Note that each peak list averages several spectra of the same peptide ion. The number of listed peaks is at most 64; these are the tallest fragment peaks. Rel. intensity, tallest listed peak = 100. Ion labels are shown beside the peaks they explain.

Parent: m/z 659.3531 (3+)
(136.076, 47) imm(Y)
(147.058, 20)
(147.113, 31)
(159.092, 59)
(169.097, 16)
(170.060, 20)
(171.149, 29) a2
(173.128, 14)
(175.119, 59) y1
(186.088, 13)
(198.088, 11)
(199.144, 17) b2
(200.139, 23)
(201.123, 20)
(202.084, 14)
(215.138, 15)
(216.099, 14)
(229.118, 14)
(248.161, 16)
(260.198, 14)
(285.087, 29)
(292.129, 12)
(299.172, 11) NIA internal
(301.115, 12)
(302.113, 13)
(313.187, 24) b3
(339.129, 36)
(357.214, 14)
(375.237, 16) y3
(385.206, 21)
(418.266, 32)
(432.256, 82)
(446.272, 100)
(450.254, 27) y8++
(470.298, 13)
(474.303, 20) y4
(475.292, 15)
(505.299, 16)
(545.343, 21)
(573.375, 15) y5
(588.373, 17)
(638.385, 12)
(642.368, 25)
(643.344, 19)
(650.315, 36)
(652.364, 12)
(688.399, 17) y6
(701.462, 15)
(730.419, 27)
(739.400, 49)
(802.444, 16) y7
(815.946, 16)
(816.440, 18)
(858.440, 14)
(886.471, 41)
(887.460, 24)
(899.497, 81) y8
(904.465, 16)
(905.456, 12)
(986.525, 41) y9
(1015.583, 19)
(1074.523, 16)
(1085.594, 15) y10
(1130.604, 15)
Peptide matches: {"VVNIASY(+15.99)QVSPNDVVSIR": "99%"}
Modifications: oxidation on Y7 | Elemental formula: C86H142N24O29 | Theoretical neutral mass: 1975.0375 Da | Matched intensity: 28% | Backbone bonds with an ion: 11 of 17

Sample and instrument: Source organism: Escherichia coli. Peptides were fragmented with HCD.